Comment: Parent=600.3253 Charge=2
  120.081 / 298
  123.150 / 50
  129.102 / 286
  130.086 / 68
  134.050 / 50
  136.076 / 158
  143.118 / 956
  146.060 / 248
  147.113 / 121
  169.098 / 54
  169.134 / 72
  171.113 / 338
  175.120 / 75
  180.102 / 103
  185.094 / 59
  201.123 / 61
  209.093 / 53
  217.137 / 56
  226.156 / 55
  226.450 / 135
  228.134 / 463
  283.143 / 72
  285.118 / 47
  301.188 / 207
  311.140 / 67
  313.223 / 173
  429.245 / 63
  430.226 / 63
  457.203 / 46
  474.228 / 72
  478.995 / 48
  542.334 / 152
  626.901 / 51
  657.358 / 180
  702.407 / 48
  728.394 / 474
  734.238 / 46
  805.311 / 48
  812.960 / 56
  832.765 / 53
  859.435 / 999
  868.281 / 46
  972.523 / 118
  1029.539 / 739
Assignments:
147.113: y1 +K
301.188: y3 +GP
429.245: y4 +Q
542.334: y5 +L
657.358: y6 +D
728.394: y7 +A
859.435: y8 +M
430.226: y8 2+
972.523: y9 +I
1029.539: y10 +G
171.113: b2 +AV
228.134: b3 +G
129.102: y1-H2O
130.086: y1-NH3
226.156: y2-H2O
143.118: a2
Leading candidate: AVGIMADLQGPK - firm
PTMs: none | Elemental formula: C52H90N14O16S | Mass error: -1.6 ppm | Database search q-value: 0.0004 | Neutral mass: 1198.636 Da | Specificity: one end was not made by the enzyme | Order not fixed by the main ion series: A1-V2, G10-P11

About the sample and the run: Sample conditions: organism: Mycobacterium smegmatis; material: cell lysate immunoprecipitate; treatment: anti-FLAG pull-down; time: 12 h growth. Proteins were digested with trypsin. Instrument: orbitrap; fragmentation: HCD.